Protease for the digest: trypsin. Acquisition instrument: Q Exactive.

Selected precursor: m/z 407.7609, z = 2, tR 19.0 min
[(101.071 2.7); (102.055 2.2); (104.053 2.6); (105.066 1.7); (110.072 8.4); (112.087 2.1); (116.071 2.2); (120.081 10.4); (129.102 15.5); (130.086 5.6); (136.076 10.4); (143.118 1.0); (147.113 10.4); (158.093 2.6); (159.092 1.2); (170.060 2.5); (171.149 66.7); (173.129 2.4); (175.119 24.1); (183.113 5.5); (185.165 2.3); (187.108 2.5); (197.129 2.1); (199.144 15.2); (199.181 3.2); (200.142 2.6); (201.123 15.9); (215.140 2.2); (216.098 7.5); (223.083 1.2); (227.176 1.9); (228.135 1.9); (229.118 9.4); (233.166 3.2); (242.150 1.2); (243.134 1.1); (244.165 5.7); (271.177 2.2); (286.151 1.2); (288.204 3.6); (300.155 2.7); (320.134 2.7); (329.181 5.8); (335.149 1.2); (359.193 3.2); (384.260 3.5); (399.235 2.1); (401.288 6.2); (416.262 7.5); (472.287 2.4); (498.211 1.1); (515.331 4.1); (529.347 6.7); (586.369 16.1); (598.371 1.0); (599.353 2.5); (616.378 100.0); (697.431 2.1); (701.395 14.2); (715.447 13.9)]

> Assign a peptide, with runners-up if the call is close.
VVSQLIR
Confidence in the match: high
Runners-up: VVSQLLR [very low]

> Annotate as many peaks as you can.
y1+ 175.119, y2+ 288.204, y3+ 401.288, y4+ 529.347, y5+ 616.378, y6+ 715.447, b2+ 199.144, y1-NH3+ 158.093, y2-NH3+ 271.177, y3-NH3+ 384.260, y5-H2O+ 598.371, y5-NH3+ 599.353, y6-H2O+ 697.431, a2+ 171.149, int. VS 187.108, int. LI-CO 199.181, int. SQ 216.098, int. LI 227.176, int. QL 242.150, int. SQL 329.181, Q immonium 101.071, R-NH3 immonium 112.087

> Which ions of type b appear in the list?
b2.